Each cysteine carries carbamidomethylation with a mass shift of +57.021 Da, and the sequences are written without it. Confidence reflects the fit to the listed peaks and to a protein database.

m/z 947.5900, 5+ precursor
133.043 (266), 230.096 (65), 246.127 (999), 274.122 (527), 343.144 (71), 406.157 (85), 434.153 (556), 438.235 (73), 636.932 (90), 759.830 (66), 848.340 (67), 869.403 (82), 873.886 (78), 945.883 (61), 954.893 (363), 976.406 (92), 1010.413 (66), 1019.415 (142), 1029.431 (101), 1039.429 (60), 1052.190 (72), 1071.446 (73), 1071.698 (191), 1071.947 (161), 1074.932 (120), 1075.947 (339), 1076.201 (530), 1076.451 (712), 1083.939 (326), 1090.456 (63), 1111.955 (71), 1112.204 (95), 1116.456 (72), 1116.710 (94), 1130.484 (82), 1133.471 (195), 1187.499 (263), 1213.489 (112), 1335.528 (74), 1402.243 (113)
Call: CICPPGYSLQNEKCEDIDECVEEPEICALGTCSNTEGSFK and a calcium ion in place of two protons (+37.947 Da), position not fixed by the fragments (confidence 0.40); or another sequence or form (confidence 0.60)
Neutral mass: 4732.914 Da
Identified fragments:
133.043 266 a1
230.096 65 ?
246.127 999 a2
274.122 527 b2
343.144 71 ?
406.157 85 a3
434.153 556 b3
438.235 73 y4
636.932 90 ?
759.830 66 ?
848.340 67 b7
869.403 82 y8
873.886 78 ?
945.883 61 y17-H2O²⁺
954.893 363 y17²⁺
976.406 92 b16²⁺
1010.413 66 y18-H2O²⁺
1019.415 142 y18²⁺
1029.431 101 y9
1039.429 60 ?
1052.190 72 ?
1071.446 73 ?
1071.698 191 ?
1071.947 161 ?
1074.932 120 y19-H2O²⁺
1075.947 339 ?
1076.201 530 ?
1076.451 712 ?
1083.939 326 y19²⁺
1090.456 63 b18²⁺
1111.955 71 ?
1112.204 95 ?
1116.456 72 ?
1116.710 94 ?
1130.484 82 y10
1133.471 195 y20²⁺
1187.499 263 y11
1213.489 112 y21²⁺
1335.528 74 y23²⁺
1402.243 113 ?

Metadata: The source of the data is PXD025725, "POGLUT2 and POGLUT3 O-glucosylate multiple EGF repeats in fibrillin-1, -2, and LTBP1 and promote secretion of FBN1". The sample under study is from Homo sapiens. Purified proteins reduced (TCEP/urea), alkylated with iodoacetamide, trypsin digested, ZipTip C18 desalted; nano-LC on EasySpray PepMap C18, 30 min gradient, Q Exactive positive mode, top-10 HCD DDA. The peptides result from digestion with trypsin. MS/MS on Q Exactive, fragmentation by HCD.